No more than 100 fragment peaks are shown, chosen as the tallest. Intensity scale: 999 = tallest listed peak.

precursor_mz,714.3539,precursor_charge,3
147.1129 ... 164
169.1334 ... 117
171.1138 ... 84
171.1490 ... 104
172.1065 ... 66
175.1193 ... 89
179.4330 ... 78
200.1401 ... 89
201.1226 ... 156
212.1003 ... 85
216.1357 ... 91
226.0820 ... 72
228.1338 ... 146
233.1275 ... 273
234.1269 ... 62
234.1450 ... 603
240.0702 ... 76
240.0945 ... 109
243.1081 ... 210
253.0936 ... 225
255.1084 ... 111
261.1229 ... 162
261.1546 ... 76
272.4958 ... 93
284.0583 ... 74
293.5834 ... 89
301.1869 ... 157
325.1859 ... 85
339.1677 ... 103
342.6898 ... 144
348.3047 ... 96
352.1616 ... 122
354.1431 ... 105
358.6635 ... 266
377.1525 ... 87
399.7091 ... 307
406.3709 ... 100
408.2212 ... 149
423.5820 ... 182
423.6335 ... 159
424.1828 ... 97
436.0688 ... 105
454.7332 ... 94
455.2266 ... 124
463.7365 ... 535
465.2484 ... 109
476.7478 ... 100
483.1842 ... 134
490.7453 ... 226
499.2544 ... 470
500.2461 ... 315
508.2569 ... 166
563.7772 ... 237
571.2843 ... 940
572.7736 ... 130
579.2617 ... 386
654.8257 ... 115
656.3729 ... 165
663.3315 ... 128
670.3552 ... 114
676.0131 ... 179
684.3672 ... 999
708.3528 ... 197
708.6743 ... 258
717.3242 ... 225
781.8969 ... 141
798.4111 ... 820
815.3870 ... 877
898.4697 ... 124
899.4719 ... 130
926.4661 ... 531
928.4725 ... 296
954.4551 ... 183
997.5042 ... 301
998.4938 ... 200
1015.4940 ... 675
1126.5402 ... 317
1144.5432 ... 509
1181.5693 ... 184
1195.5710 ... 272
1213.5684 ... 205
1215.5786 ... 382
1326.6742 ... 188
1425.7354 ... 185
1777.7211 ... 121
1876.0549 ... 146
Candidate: DRVEALNQAESIVHDTESK
How sure: 99%
Other contenders: none
Molecular formula: C88H145N27O35
Monoisotopic mass: 2140.0396 Da
Share of listed intensity explained: 78%
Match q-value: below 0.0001
From protein: Heat shock 70 kDa protein cognate 5 isoform X1 (LOC103513529, A0A1S4EGT6)
Location: 582-600
Protein's organism: Diaphorina citri
Fragment ions: 684.3672: b6 | 571.2843: b5 | 815.3870: y7 | 798.4111: b7 | 1015.4940: y9 | 234.1450: y2 | 463.7365: b8^2 | 926.4661: b8 | 1144.5432: y10 | 499.2544: b9^2 | 579.2617: y5 | 1215.5786: y11 | 1126.5402: b10 | 500.2461: b4 | 399.7091: b7^2 | 997.5042: b9 | 928.4725: y8 | 1195.5710: b11-H2O | 358.6635: y6^2 | 708.6743: parent-NH3^3 | 563.7772: b10^2 | 490.7453: b9-NH3^2 | 253.0936: int HD | 243.1081: int NQ | 1213.5684: b11 | 708.3528: parent-H2O^3 | 1326.6742: b12 | 1425.7354: b13 | 954.4551: b17^2 | 676.0131: y18^3 | 508.2569: y9^2 | 656.3729: a6 | 147.1129: y1 | 201.1226: int SI | 228.1338: int LN | 342.6898: b6^2 | 781.8969: b14^2 | 483.1842: int HDTE | 572.7736: y10^2 | 899.4719: a8 iso1 | 455.2266: b8-NH3^2 | 898.4697: a8 | 352.1616: int VHD | 654.8257: b12-H2O^2 | 255.1084: b2-NH3 | 465.2484: int IVHD | 354.1431: int HDT | 454.7332: b8-H2O^2 | 216.1357: y2-H2O | 200.1401: int LN-CO

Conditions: Sampled organism(s): Diaphorina citri. The protease here was trypsin. The data come from Q Exactive.